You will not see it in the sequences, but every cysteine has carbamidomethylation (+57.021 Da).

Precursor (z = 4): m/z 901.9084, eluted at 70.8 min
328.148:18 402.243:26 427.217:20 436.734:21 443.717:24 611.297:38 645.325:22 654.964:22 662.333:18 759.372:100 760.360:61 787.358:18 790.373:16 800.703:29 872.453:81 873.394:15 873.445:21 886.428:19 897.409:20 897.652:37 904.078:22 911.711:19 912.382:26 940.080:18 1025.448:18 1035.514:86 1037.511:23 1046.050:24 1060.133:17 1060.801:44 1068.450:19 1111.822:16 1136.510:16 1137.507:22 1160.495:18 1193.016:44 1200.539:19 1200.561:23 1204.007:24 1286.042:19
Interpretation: TPEVTCVVVDVSQDDPEVQFTWYINNEQVR, carrying a potassium ion in place of a proton (+37.956 Da) at an undetermined site, 40%; something else, 60%
Ions assigned: b3 328.15; y3 402.24; b4 427.22; y7^2 436.73; y9^2 611.30; y5 645.33; y6 759.37; b7 787.36; y12-H2O^2 790.37; y7 872.45; b8 886.43; parent-H2O^4 897.41; parent-NH3^4 897.65; y8 1035.51

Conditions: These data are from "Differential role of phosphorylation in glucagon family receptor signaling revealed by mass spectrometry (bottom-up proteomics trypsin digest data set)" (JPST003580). The analysed material came from Homo sapiens. The sample was digested using trypsin.